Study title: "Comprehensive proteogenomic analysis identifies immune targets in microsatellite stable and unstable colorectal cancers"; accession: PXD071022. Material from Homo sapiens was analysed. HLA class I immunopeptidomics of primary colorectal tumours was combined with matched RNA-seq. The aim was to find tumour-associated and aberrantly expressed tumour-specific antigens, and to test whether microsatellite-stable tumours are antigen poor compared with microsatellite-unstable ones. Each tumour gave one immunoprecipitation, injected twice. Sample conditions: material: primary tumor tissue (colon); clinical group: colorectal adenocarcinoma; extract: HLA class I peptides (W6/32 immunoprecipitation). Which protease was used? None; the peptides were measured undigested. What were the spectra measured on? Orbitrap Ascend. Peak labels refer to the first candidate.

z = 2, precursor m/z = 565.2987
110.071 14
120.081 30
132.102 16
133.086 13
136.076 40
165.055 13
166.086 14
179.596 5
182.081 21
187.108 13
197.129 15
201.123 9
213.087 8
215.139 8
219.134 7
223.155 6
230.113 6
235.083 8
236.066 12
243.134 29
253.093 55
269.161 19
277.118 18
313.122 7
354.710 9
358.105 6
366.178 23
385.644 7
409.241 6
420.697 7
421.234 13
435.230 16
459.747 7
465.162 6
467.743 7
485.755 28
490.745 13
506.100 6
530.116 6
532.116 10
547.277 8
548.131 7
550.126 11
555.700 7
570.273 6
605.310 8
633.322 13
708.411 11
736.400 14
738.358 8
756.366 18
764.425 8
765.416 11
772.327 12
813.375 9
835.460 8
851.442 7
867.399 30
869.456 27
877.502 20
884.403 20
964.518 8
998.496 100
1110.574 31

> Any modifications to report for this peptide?
No modification to report.

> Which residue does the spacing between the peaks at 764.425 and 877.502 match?
The step is 113.077; leucine or isoleucine (L/I) has residue mass 113.084 and matches it.

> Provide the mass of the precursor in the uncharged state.
Neutral mass = 2 × (m/z − 1.00728) = 1128.583 Da.

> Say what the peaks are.
y1 +I at 132.102, y6 at 764.425, y7 +I at 877.502, b2 +DH at 253.093, b3 +I at 366.178, b6 +KFD at 756.366, b7 +L at 869.456, b7++ at 435.230, b8 +E at 998.496, y2-H2O at 243.134, b2-H2O at 235.083, b6-H2O at 738.358, b7-H2O at 851.442, b8-H2O++ at 490.745, imm. H at 110.071, imm. F at 120.081

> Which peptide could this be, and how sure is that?
DHIKFDLEI 99%